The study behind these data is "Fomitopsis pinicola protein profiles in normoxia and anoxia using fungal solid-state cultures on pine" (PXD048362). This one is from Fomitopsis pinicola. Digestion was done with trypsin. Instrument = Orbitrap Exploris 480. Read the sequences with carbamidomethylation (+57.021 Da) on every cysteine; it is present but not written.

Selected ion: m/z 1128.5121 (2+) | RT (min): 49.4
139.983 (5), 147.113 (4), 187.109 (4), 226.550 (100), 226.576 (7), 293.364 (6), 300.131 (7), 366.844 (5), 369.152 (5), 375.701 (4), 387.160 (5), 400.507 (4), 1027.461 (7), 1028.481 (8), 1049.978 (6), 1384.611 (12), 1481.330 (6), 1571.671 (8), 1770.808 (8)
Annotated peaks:
m/z 147.113: y1
m/z 1027.461: y10
m/z 1384.611: y13
m/z 1770.808: y16
m/z 300.131: b3
m/z 387.160: b4
m/z 369.152: b4-H2O
Likeliest peptide: NGQSVSIWNQDGGTSSEQAYK (0.90)
Modified residues: none | Monoisotopic mass: 2255.0091 Da | Mass error: +0.3 ppm | Explained intensity: 23% | Precursor neutral mass: 2255.010 Da | Order not shown by the fragments: N1-Q3, S6-W8, N9-D11, G12-Y20